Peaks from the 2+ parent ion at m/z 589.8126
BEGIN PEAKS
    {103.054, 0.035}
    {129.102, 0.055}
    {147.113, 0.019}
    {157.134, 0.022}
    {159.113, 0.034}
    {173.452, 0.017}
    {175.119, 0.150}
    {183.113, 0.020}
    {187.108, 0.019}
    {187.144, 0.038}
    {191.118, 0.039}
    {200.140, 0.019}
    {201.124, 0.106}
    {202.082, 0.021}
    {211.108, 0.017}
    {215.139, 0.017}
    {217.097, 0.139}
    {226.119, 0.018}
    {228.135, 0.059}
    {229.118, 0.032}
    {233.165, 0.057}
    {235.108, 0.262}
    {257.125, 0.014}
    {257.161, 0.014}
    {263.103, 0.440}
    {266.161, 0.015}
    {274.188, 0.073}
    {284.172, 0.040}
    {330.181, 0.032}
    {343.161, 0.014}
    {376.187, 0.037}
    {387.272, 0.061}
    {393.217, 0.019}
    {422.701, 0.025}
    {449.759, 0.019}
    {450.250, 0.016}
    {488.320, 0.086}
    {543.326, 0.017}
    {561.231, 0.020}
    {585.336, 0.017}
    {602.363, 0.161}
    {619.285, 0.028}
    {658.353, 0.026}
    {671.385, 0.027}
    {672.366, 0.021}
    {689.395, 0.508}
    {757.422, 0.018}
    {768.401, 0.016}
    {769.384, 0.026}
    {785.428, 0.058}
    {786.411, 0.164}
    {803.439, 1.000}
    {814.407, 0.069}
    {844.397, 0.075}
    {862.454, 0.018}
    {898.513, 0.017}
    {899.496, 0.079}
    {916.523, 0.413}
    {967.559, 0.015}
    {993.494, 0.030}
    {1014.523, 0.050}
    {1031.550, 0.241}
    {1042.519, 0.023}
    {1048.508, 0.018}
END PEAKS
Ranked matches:
1. FDINSNTLVR | 0.99
Mods: none; Precursor mass error: +1.3 ppm; Matched intensity: 80%; Cleavages seen: 9 of 9; Source protein: Beta sliding clamp (dnaN, A0AA86AKS2); Protein positions: 127-136; Taxon: Sulfurospirillum multivorans; Measured neutral mass: 1177.611 Da; Residues the ladder does not order: none
Identified fragments: 175.12 = y1 | 274.19 = y2 | 387.27 = y3 | 488.32 = y4 | 602.36 = y5 | 689.40 = y6 | 803.44 = y7 | 916.52 = y8 | 1031.55 = y9 | 263.10 = b2 | 376.19 = b3 | 257.16 = y2-17 | 585.34 = y5-17 | 671.39 = y6-18 | 672.37 = y6-17 | 785.43 = y7-18 | 786.41 = y7-17 | 393.22 = y7-18^2 | 898.51 = y8-18 | 899.50 = y8-17 | 449.76 = y8-18^2 | 450.25 = y8-17^2 | 1014.52 = y9-17 | 235.11 = a2 | 200.14 = internal IN-28 | 201.12 = internal DI-28 | 202.08 = internal NS | 228.14 = internal IN | 229.12 = internal DI | 343.16 = internal DIN
Further peaks fit a co-eluting peptide: TLETPKEPIVDASLPR (3+), giving 215.14 = b2 | 543.33 = y5 | 658.35 = y6 | 757.42 = y7 | 967.56 = y9

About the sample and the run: The study's record names Sulfurospirillum multivorans and Sulfurospirillum cavolei NBRC 109482. Sample details: material: cells; extract: crude extract, short SDS gel cleanup. The digesting enzyme was trypsin. MS/MS on Orbitrap Fusion, fragmentation by HCD.